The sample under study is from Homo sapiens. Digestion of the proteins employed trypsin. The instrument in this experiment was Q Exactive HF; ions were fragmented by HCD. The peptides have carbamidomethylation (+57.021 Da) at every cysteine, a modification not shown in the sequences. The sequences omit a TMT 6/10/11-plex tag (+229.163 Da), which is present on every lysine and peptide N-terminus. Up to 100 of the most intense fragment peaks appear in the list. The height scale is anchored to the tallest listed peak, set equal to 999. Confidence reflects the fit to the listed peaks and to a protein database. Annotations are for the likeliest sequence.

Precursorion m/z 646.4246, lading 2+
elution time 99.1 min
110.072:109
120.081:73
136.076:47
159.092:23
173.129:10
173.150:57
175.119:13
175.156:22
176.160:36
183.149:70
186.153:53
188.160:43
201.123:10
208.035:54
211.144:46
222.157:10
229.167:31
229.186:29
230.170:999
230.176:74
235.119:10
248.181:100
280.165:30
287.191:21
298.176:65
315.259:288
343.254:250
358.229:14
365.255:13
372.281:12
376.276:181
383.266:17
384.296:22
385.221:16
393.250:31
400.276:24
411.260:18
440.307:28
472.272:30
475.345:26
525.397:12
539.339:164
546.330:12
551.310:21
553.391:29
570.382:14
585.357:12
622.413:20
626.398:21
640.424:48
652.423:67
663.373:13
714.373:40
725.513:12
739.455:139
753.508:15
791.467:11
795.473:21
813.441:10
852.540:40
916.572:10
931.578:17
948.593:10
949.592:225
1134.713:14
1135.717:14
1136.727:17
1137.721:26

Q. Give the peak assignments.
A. y1 +K (376.276), y2 +Y (539.339), y3 +L (652.423), y4 +S (739.455), y5 +L (852.540), y6 +P (949.592), b1 +L (343.254), b2 +P (440.307), b3 +L (553.391), b4 +S (640.424), b5 +L (753.508), b6 +Y (916.572), y6-18 (931.578), b4-18 (622.413), a1 (315.259), a3 (525.397), a5 (725.513), int(PLS-18) (280.165), int(PLS) (298.176), int(PLSL) (411.260), imm(Y) (136.076), cleaved tag (230.170)

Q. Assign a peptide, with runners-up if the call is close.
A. LPLSLYK
Chance of being right: 0.99
Other contenders: none

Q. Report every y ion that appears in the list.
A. y1, y2, y3, y4, y5 and y6.

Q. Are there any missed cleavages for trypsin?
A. Zero.

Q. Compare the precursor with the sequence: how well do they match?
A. Calculation gives m/z 646.4231, hence an error of +2.3 ppm.